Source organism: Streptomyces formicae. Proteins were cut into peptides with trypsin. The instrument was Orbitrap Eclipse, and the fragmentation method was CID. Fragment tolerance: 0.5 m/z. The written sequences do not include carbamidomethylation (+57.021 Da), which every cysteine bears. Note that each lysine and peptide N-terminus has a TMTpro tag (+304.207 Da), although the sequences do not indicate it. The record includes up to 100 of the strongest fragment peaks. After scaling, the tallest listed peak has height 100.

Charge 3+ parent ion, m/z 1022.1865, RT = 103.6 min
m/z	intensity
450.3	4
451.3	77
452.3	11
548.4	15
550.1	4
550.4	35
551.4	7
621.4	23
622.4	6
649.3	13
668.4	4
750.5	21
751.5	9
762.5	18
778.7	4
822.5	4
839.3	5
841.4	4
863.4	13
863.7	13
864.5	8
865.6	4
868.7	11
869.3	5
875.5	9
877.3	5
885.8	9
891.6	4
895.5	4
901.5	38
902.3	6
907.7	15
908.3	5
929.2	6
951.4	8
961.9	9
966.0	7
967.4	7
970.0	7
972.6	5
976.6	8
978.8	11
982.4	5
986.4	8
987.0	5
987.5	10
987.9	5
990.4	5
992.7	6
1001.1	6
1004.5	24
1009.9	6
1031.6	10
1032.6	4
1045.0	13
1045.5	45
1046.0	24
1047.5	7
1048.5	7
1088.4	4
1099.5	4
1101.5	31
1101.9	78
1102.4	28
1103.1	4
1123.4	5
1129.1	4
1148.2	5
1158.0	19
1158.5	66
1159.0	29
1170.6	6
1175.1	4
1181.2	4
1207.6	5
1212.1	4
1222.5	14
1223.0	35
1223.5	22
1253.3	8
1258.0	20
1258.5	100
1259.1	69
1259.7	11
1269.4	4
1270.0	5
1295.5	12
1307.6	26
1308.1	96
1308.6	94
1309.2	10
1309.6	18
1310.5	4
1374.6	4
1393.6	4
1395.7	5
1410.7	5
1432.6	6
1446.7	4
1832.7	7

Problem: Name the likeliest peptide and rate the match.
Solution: EAYEAYGGYSYDSAWAIIEAVK 0.99

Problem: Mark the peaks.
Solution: 451.3: y1; 452.3: y1 isotope; 550.4: y2; 551.4: y2 isotope; 621.4: y3; 622.4: y3 isotope; 668.4: b3; 750.5: y4; 751.5: y4 isotope; 863.7: y5; 907.7: b14-18(2+); 976.6: y6; 1031.6: b6; 1032.6: b6 isotope; 1045.5: b16(2+); 1047.5: y7; 1088.4: b7; 1101.9: b17(2+); 1158.5: b18(2+); 1223.0: b19(2+); 1258.5: b20(2+); 1308.1: b21(2+); 1308.6: b9; 1395.7: b10